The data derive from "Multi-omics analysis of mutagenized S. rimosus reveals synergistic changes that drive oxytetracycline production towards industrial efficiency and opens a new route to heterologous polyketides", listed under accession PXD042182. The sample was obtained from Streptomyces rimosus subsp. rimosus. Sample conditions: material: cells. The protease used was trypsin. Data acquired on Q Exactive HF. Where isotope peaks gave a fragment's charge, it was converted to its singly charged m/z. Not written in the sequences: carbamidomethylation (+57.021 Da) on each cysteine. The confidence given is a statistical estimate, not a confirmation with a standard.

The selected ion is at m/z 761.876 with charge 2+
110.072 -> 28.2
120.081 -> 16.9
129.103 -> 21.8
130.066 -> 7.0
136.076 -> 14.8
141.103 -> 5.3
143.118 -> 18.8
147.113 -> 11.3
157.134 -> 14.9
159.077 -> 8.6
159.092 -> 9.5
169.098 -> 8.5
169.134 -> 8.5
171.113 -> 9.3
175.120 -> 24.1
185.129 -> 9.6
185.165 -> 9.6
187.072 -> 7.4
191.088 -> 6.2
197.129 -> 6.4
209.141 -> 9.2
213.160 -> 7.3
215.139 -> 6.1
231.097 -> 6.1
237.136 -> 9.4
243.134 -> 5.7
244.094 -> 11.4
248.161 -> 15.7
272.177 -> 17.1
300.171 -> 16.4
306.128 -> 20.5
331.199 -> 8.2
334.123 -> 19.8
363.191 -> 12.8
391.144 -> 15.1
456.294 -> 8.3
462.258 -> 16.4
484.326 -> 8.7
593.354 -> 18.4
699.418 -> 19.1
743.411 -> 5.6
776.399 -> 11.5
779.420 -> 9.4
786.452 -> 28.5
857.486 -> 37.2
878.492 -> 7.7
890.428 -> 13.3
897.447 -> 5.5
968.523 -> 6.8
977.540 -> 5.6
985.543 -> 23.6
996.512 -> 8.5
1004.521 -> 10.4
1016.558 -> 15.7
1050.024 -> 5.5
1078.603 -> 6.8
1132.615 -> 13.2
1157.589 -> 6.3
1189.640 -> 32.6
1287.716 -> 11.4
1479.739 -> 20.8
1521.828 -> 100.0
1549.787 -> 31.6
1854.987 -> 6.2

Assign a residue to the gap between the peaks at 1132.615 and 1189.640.
That is a gap of 57.025, so it matches glycine (G) (residue mass 57.021).

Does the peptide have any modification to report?
Yes, the peptide bears oxidation on M1.

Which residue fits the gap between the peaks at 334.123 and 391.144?
Observed 57.021, residue mass 57.021, matched to glycine (G).

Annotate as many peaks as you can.
* 175.120 = y1 +R
* 484.326 = y4 +PIV
* 699.418 = y7 +GSA
* 786.452 = y8 +S
* 857.486 = y9 +A
* 985.543 = y10 +Q
* 1132.615 = y11 +F
* 1189.640 = y12 +G
* 334.123 = b2 +M(+15.99)W
* 391.144 = b3 +G
* 968.523 = y10-NH3
* 306.128 = a2
* 120.081 = Imm-F
* 159.092 = Imm-W

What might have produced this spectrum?
M(+15.99)WGFQASGSAPIVR, probable, 95% / MW(+15.99)GFQASGSAPIVR, outside chance, 5%

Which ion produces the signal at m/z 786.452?
The signal at m/z 786.452 corresponds to y8, namely the last 8 residues (SGSAPIVR), charge 1+.